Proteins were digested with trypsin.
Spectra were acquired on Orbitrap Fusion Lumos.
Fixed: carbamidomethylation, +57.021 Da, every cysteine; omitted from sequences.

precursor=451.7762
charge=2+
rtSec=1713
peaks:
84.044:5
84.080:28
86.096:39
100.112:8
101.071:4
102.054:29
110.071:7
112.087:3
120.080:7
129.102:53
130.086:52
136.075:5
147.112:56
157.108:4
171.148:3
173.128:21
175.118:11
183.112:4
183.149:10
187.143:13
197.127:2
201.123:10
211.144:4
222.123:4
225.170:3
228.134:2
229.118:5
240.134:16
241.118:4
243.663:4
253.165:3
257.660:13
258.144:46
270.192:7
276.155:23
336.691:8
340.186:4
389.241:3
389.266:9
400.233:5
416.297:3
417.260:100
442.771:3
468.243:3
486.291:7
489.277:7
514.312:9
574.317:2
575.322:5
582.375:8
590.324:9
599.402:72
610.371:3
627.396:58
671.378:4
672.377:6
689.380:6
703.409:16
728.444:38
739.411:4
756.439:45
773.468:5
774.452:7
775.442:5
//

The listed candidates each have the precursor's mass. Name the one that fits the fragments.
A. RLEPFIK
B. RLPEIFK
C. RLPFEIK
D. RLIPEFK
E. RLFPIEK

Answer: E
Matched b and y ions: 3 for A, 3 for B, 6 for C, 3 for D and 10 for E.

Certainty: secure
Fragment ions:
84.044 → imm(E-H2O)
84.080 → imm(K-NH3)
86.096 → imm(L/I)
102.054 → imm(E)
112.087 → imm(R-NH3)
120.080 → imm(F)
129.102 → y1-H2O
130.086 → y1-NH3
147.112 → y1
183.149 → internal PI-CO
211.144 → internal PI
253.165 → b2-NH3
257.660 → b4 2+
258.144 → y2-H2O
270.192 → b2
276.155 → y2
340.186 → internal PIE
389.241 → y3
389.266 → a3
400.233 → b3-NH3
417.260 → b3
442.771 → precursor-H2O 2+
486.291 → y4
514.312 → b4
599.402 → a5
610.371 → b5-NH3
627.396 → b5
728.444 → a6
739.411 → b6-NH3
756.439 → b6